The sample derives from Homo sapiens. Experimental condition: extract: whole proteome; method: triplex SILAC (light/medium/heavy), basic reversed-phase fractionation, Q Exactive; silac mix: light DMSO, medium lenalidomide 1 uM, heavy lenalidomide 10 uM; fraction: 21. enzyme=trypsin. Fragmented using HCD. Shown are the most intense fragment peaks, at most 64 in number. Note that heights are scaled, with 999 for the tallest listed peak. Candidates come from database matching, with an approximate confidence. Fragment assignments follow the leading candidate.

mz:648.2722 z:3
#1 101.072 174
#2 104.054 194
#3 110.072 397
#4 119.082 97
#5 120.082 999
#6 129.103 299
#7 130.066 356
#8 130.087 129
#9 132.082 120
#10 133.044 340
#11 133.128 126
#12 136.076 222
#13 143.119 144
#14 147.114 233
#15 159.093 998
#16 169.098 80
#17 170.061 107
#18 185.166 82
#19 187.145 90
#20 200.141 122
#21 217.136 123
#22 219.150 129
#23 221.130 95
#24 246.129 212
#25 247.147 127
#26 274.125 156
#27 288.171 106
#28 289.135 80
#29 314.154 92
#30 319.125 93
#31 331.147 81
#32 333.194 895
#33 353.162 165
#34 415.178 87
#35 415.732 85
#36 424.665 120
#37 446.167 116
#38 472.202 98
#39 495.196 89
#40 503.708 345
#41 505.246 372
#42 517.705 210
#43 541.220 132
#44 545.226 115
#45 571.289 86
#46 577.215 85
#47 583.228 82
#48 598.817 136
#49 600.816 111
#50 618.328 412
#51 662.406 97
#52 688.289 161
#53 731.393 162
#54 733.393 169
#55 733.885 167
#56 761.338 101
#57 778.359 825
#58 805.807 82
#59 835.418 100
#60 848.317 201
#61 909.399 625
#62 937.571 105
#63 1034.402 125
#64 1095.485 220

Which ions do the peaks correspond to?
147.114 [y1]; 333.194 [y2]; 505.246 [y4]; 618.328 [y5]; 778.359 [y6]; 909.399 [y7]; 1095.485 [y8]; 289.135 [b2]; 541.220 [b4]; 688.289 [b5]; 848.317 [b6]; 424.665 [b6 2+]; 1034.402 [b7]; 517.705 [b7 2+]; 583.228 [b8 2+]; 805.807 [b12 2+]; 129.103 [y1-H2O]; 130.087 [y1-NH3]; 761.338 [y6-NH3]; 133.044 [a1]; 246.129 [internal C(cam)L-CO]; 274.125 [internal C(cam)L]; 331.147 [internal C(cam)LG]; 104.054 [imm. M]; 110.072 [imm. H]; 120.082 [imm. F]; 159.093 [imm. W]

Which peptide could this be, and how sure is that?
C(cam)KHDFC(cam)WMC(cam)LGDWK
ID confidence: 99%
Could also be: none